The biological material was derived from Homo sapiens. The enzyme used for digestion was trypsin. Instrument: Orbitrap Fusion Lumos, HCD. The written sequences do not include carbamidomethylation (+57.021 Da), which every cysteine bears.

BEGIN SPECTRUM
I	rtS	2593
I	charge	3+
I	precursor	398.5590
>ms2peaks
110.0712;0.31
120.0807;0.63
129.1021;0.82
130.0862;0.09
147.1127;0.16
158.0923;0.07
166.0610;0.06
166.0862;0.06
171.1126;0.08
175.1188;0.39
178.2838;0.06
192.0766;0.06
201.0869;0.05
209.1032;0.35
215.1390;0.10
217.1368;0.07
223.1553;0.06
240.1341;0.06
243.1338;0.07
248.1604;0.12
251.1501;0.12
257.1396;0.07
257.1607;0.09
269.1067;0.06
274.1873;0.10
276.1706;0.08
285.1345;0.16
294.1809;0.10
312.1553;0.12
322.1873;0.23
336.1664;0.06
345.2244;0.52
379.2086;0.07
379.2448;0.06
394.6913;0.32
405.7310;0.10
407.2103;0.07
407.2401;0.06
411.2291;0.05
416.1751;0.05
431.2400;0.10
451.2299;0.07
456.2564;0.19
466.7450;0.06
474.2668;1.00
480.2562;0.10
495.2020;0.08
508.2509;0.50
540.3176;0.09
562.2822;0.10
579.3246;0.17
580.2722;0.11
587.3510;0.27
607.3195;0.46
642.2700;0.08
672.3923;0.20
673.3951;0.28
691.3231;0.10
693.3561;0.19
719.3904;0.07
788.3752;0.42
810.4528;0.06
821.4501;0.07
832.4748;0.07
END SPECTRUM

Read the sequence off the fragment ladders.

A precursor at m/z 398.5590 with charge 3+ means a neutral mass of 1192.655 Da.

y series, read from the C-terminus, beginning at water plus a proton (19.018):
y1 175.1188: +156.1010 = R
y2 274.1873: +99.0685 = V
y3 345.2244: +71.0371 = A
y4 474.2668: +129.0424 = E
y5 587.3510: +113.0842 = L/I
Interval from the last y ion to the full peptide (MH+): 606.31 = a gap that this step does not resolve

Start at 1.007 (a proton) and follow the b series from the N-terminus:
b2 209.1032: +208.0959 = a gap that fits A + H (order open)
b3 322.1873: +113.0841 = L/I
b4 379.2086: +57.0213 = G
b5 508.2509: +129.0423 = E
b6 607.3195: +99.0686 = V

Sequence with mass gaps: (208.0959 Da)LGEVLEAVR. Any L could be I.

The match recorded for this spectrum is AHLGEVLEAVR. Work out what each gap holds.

Gap 208.0959 -> AH (208.096)
The whole peptide comes to 1192.656 Da, against 1192.655 measured.

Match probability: 99%
Peak identities: 110.07 (imm H), 158.09 (y1-NH3), 171.11 (internal LG), 175.12 (y1), 201.09 (internal EA), 209.10 (b2), 215.14 (internal LE-CO), 223.16 (internal HL-CO), 243.13 (internal LE), 251.15 (internal HL), 257.16 (y2-NH3), 274.19 (y2), 294.18 (y5(2+)), 322.19 (b3), 345.22 (y3), 379.21 (b4), 456.26 (y4-H2O), 474.27 (y4), 480.26 (a5), 508.25 (b5), 579.32 (a6), 587.35 (y5), 607.32 (b6)